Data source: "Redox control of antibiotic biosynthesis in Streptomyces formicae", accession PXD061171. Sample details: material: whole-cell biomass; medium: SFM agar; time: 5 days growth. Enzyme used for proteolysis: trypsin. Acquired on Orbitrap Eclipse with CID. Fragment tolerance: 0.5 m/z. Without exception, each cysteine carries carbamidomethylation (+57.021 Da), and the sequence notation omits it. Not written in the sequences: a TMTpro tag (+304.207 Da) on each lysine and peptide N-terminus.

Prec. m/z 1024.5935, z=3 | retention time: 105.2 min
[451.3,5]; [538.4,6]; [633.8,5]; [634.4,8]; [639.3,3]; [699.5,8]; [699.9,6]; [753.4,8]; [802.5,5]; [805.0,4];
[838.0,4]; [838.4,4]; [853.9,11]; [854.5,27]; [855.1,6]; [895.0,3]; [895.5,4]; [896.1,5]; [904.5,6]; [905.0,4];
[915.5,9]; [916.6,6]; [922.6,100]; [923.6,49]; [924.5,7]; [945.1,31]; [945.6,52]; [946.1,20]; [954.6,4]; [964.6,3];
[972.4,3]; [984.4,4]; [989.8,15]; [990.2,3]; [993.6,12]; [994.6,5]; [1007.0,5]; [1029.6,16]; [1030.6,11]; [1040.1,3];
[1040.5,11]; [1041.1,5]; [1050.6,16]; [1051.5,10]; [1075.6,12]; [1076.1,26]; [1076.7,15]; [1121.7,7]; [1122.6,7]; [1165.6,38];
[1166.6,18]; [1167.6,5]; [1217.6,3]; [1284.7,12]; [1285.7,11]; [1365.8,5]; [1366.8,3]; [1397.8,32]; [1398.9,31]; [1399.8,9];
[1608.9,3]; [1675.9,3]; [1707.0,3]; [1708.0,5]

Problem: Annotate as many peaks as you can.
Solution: y5 922.6, b16-H2O++ 945.6, y5 isotope 923.6, y8 1165.6, b11 1397.8, b11 isotope 1398.9, b14++ 854.5, y8 isotope 1166.6, y7 1050.6, b7 1029.6, b10 1284.7, b19++ 1075.6, y6 993.6, b7 isotope 1030.6, b18++ 1040.5, b10 isotope 1285.7, y7 isotope 1051.5, b6 915.5, b11++ 699.5, b6 isotope 916.6, y2 538.4, y6 isotope 994.6, b5 802.5, y1 451.3, y10 1365.8, y13++ 838.0, b15-H2O++ 895.5, b14 1707.0, y16-H2O++ 964.6, y10 isotope 1366.8, y3 639.3

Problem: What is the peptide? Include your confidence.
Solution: VIGEVLNPSALPLVTVDGAPWTSK
Assignment confidence: confident, 99%
Could also be: none